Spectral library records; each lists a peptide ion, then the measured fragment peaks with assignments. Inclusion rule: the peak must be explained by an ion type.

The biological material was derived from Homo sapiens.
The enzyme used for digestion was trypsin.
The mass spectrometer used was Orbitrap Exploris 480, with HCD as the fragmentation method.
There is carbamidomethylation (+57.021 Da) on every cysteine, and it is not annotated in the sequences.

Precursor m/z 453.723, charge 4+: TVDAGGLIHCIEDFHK
110.071  17 [imm. H]
120.081  3 [imm. F]
129.101  6 [y1-18]
147.112  4 [y1]
159.076  53 [internal-DA-28]
173.128  100 [a2]
187.071  20 [internal-DA]
187.107  2 [internal-VD-28]
201.123  21 [b2]
215.102  3 [internal-VD]
216.125  3 [y3^2+]
228.133  6 [internal-GGL]
244.093  3 [internal-DAG]
251.150  4 [internal-IH]
266.161  3 [y2-18]
284.171  6 [y2]
285.133  2 [internal-FH]
301.115  3 [internal-DAGG]
316.149  2 [b3]
431.238  10 [y3]
475.901  3 [y12^3+]
534.238  3 [y8-18^2+]
543.243  18 [y8^2+]
546.260  5 [y4]
599.782  10 [y9^2+]
656.328  4 [y10^2+]
675.308  5 [y5]
684.836  10 [y11^2+]
704.343  5 [y12-18^2+]
713.347  46 [y12^2+]
748.863  5 [y13^2+]
788.387  5 [y6]
806.381  3 [y14^2+]
806.883  3 [y14^2+ iso1]
948.418  11 [y7]
1085.479  11 [y8]
Confidence: 0.99

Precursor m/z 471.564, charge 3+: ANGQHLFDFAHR
110.071  71 [imm. H]
120.080  100 [imm. F]
169.060  40 [b2-17]
175.118  57 [y1]
186.087  28 [b2]
265.645  27 [y4^2+]
312.177  40 [y2]
323.148  18 [internal-GQH]
383.214  62 [y3]
465.887  15 [prec-17^3+]
521.763  73 [y8^2+]
530.280  69 [y4]
577.283  14 [y9-17^2+]
614.303  52 [y10^2+]
662.807  24 [y11-17^2+]
663.311  25 [y11-17^2+ iso1]
671.321  47 [y11^2+]
792.376  98 [y6]
866.379  14 [b8-17]
905.461  69 [y7]
1042.519  27 [y8]
Confidence: 0.99

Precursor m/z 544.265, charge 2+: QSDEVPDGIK
129.102  17 [y1-18]
130.085  9 [y1-17]
147.113  19 [y1]
198.086  6 [b2-18]
199.070  10 [b2-17]
201.122  8 [internal-EV-28]
216.096  8 [b2]
229.119  6 [internal-EV]
245.076  21 [internal-DE]
270.107  6 [internal-PDG]
314.098  11 [b3-17]
317.218  24 [y3]
383.190  12 [internal-PDGI]
442.156  6 [b4-18]
443.138  21 [b4-17]
529.294  100 [y5]
535.257  78 [prec-18^2+]
541.222  11 [b5-18]
628.366  18 [y6]
753.306  8 [b7-18]
757.403  10 [y7]
810.322  8 [b8-18]
872.435  21 [y8]
959.464  8 [y9]
Confidence: 0.99